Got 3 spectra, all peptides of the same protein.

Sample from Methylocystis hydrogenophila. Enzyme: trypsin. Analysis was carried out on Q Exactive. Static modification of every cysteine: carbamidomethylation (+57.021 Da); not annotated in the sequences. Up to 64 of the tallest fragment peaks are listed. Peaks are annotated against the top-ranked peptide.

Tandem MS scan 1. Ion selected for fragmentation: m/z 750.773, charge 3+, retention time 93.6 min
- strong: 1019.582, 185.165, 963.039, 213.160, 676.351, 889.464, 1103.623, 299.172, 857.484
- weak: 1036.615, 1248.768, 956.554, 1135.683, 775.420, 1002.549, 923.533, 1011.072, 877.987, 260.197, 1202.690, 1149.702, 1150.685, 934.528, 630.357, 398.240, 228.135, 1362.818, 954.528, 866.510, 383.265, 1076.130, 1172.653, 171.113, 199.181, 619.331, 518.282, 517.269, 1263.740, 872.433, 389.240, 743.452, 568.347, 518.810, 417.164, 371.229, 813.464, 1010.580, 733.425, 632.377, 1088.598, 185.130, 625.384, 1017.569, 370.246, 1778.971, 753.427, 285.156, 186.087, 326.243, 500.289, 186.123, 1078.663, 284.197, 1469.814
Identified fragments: 260.197 -> y2 +IK | 389.240 -> y3 +E | 518.282 -> y4 +E | 619.331 -> y5 +T | 676.351 -> y6 +G | 775.420 -> y7 +V | 889.464 -> y8 +N | 1002.549 -> y9 +L | 1172.653 -> y11 +GL | 1469.814 -> y14 +PTV | 813.464 -> y15 2+ +R | 877.987 -> y16 2+ +E | 934.528 -> y17 2+ +L | 963.039 -> y18 2+ +G | 1019.582 -> y19 2+ +L | 1076.130 -> y20 2+ +I | 213.160 -> b2 +VI | 326.243 -> b3 +L | 383.265 -> b4 +G | 1078.663 -> b10 | 1135.683 -> b11 +G | 568.347 -> b11 2+ | 1248.768 -> b12 +L | 371.229 -> y3-H2O | 872.433 -> y8-NH3 | 954.528 -> y18-NH3 2+ | 1010.580 -> y19-H2O 2+ | 1011.072 -> y19-NH3 2+ | 185.165 -> a2 | 171.113 -> internal LG | 228.135 -> internal LN | 284.197 -> internal ILG | 398.240 -> internal GLLN | 417.164 -> internal GTEE
Putative peptide: VILGLERPTVGLLNVGTEEIK (prob. 0.99)

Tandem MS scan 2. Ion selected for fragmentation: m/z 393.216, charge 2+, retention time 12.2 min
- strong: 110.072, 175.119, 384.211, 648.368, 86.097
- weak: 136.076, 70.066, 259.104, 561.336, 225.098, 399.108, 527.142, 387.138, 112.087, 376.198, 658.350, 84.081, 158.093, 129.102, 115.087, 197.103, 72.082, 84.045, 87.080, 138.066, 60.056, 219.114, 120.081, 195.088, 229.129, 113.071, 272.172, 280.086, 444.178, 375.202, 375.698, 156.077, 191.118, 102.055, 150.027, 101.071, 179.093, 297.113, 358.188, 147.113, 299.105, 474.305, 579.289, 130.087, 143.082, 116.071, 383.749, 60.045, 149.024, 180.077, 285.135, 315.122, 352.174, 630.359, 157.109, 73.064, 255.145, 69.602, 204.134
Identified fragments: 175.119 -> y1 +R | 474.305 -> y4 +VSI | 561.336 -> y5 +S | 648.368 -> y6 +S | 225.098 -> b2 +HS | 157.109 -> y1-H2O | 158.093 -> y1-NH3 | 630.359 -> y6-H2O | 197.103 -> a2 | 384.211 -> precursor-H2O 2+ | 60.045 -> S immonium | 72.082 -> V immonium | 86.097 -> L/I immonium | 110.072 -> H immonium | 112.087 -> R-NH3 immonium
Putative peptide: HSSVSIR (prob. 0.95)

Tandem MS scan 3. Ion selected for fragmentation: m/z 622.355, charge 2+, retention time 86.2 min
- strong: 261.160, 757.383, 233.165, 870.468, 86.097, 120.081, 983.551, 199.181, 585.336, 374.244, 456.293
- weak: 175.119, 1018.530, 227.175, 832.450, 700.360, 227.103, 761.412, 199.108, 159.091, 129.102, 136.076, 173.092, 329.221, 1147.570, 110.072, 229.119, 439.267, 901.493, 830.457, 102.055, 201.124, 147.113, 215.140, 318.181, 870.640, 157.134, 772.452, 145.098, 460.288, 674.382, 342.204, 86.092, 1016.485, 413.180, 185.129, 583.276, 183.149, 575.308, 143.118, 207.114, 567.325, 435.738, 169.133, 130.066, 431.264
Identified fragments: 175.119 -> y1 +R | 456.293 -> y4 +PAI | 585.336 -> y5 +E | 700.360 -> y6 +D | 757.383 -> y7 +G | 870.468 -> y8 +I | 435.738 -> y8 2+ | 983.551 -> y9 +L | 261.160 -> b2 +FL | 374.244 -> b3 +L | 439.267 -> y4-NH3 | 567.325 -> y5-H2O | 233.165 -> a2 | 157.134 -> internal AI-CO | 185.129 -> internal AI | 199.108 -> internal EP-CO | 199.181 -> internal LL-CO | 227.103 -> internal EP | 227.175 -> internal LL | 86.097 -> L/I immonium | 102.055 -> E immonium | 120.081 -> F immonium
Putative peptide: FLLIGDEPAIR (prob. 0.99)

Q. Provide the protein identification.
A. Phosphate acyltransferase (plsX, A0ABX6EDW7, Methylocystis rosea).

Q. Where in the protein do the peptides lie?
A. FLLIGDEPAIR (37-47), HSSVSIR (64-70), VILGLERPTVGLLNVGTEEIK (171-191).

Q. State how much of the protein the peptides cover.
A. 11% coverage, from 39 of 358 residues.